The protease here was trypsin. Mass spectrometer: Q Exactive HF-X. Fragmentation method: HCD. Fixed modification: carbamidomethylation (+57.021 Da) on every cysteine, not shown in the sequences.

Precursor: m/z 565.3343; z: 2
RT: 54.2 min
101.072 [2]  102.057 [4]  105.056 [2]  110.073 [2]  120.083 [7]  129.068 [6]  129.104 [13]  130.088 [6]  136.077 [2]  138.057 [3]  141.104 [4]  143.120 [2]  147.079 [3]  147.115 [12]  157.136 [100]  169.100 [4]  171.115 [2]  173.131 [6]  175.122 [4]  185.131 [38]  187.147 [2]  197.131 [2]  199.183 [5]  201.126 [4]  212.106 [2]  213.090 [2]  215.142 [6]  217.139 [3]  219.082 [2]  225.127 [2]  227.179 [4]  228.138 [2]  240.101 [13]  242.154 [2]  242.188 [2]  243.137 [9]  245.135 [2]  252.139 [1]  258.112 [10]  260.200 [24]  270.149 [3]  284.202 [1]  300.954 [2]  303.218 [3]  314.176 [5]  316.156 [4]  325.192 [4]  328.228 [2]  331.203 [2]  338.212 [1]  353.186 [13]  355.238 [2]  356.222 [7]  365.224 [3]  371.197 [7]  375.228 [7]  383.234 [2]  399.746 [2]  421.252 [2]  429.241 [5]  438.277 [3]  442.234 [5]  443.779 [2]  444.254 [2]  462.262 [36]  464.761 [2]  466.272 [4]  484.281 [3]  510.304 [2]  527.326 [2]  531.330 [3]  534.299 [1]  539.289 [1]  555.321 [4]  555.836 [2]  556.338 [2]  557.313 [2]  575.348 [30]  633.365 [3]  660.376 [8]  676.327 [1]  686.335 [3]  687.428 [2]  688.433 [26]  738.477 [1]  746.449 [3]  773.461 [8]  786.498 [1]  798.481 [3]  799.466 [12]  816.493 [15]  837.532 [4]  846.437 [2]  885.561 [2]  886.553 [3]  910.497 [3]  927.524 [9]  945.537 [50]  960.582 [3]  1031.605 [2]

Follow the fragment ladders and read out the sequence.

Precursor neutral mass is 1128.654 Da (m/z 565.3343, charge state 2+).

y ladder (C-terminus first), start = water + proton (19.018):
y1 147.115: +128.097 = K
y2 260.200: +113.085 = L/I
y3 375.228: +115.028 = D
y4 462.262: +87.034 = S
y5 575.348: +113.086 = L/I
y6 688.433: +113.085 = L/I
y7 816.493: +128.060 = Q
y8 945.537: +129.044 = E
Last y ion to whole peptide (MH+): 184.12 = a gap that may be A + L/I (this step gives no order)

b-ion series, N-terminus onward, starting at 1.007 (a proton):
b2 185.131: +184.124 = a gap that may be A + L/I (this step gives no order)
b3 314.176: +129.045 = E
b4 442.234: +128.058 = Q
b5 555.321: +113.087 = L/I

That gives [184.124]EQLLSDLK; these steps do not settle the rest. I and L are not distinguished.

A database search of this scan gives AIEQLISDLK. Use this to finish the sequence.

Gap 184.124 -> AI (184.121)
Whole peptide: calculated 1128.639 Da, measured 1128.654.

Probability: 99%
What each peak is: 157.14 (a2), 945.54 (y8), 185.13 (b2), 462.26 (y4), 575.35 (y5), 688.43 (y6), 260.20 (y2), 816.49 (y7), 240.10 (int(EQ-H2O)), 353.19 (int(IEQ-H2O)), 129.10 (y1-H2O), 147.12 (y1), 799.47 (y7-NH3), 258.11 (int(EQ)), 927.52 (y8-H2O), 243.14 (int(IE)), 371.20 (int(IEQ)), 375.23 (y3), 130.09 (y1-NH3), 215.14 (int(IE-CO)), 173.13 (int(IS-CO)), 314.18 (b3), 442.23 (b4), 429.24 (int(LISD)), 199.18 (int(LI-CO)), 201.13 (int(IS)), 227.18 (int(LI)), 555.32 (b5), 316.16 (int(ISD)), 102.06 (immonium E), 798.48 (y7-H2O), 484.28 (int(IEQL)), 242.15 (int(QL)), 242.19 (y2-H2O), 355.24 (int(QLI)), 101.07 (immonium Q), 399.75 (y7-H2O²⁺), 444.25 (y4-H2O), 464.76 (y8-NH3²⁺), 527.33 (a5), 225.13 (int(IE-H2O))